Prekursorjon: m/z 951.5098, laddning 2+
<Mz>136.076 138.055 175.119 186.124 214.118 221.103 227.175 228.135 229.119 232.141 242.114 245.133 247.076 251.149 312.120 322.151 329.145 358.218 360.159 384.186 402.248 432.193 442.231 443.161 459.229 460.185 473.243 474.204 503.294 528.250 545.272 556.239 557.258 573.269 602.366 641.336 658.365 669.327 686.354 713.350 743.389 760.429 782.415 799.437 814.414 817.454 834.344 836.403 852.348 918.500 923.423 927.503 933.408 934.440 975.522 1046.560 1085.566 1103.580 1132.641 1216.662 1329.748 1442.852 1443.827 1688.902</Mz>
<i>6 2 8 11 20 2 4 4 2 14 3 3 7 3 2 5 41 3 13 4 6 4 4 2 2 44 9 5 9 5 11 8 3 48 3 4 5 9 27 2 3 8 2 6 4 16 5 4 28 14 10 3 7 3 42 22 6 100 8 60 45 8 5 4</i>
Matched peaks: 175.119 is y1; 186.124 is a2; 214.118 is b2; 227.175 is internal II; 228.135 is internal GIG; 232.141 is y2; 245.133 is internal MI; 247.076 is internal DM; 312.120 is b3-NH3; 329.145 is b3; 358.218 is internal MII; 360.159 is internal DMI; 402.248 is y4; 432.193 is a4; 443.161 is b4-NH3; 459.229 is internal VDMI; 460.185 is b4; 473.243 is internal DMII; 503.294 is y5; 545.272 is a5; 556.239 is b5-NH3; 573.269 is b5; 602.366 is y6; 669.327 is b6-NH3; 686.354 is b6; 760.429 is y8; 782.415 is b7-NH3; 799.437 is b7; 817.454 is y9; 918.500 is y10; 927.503 is b9; 975.522 is y11; 1046.560 is y12; 1085.566 is b11; 1103.580 is y13; 1216.662 is y14; 1329.748 is y15; 1688.902 is y18
Candidate: NVDMIIIGAGTGGTVTGIGR (99%)
Modifications: none | Calculated monoisotopic mass: 1901.0040 Da | Precursor error: +0.5 ppm | Share of listed intensity explained: 82% | Bonds covered: 16 of 19 | Protein's organism: Psylliodes chrysocephalus | Residues whose order the peaks leave open: N1-V2, G13-T14, G17-I18

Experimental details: Sample from Psylliodes chrysocephalus. Recorded for this sample: material: whole body, adult females (pool of 4). Proteolysis was carried out with trypsin. Spectra from Q Exactive, fragmentation method HCD.